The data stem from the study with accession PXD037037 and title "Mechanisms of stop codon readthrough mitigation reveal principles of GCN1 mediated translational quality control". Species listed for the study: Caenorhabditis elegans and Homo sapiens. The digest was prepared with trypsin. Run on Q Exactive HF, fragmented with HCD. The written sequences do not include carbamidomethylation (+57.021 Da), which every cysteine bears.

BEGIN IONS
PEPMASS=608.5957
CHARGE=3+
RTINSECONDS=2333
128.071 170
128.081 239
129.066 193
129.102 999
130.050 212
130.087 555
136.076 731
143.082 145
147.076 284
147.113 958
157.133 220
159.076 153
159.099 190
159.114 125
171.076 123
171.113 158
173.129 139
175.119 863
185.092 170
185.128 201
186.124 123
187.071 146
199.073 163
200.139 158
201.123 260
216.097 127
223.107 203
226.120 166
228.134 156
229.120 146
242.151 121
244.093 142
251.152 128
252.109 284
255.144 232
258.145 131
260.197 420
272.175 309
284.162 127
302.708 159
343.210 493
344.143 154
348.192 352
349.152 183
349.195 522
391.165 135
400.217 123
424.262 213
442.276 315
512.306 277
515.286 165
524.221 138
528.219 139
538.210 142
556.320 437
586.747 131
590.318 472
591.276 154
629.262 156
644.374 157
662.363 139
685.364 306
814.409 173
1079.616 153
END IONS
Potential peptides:
#1 FGGHETSM[Oxidation]M[Oxidation]EENVAPR, probability 0.99
Theoretical neutral mass: 1822.7614 Da | Mass error: +2.1 ppm | Share of listed intensity explained: 23% | Source protein: Serine/threonine-protein kinase plk-1 (plk-1, P34331) | Protein's organism: Caenorhabditis elegans | Observed mass: 1822.765 Da
Marked peaks: 175.119 (y(1)), 252.109 (GGH internal), 255.144 (y(2)-NH3), 272.175 (y(2)), 343.210 (y(3)), 442.276 (y(4)), 528.219 (b(5)), 556.320 (y(5)), 629.262 (b(6)), 685.364 (y(6)), 814.409 (y(7))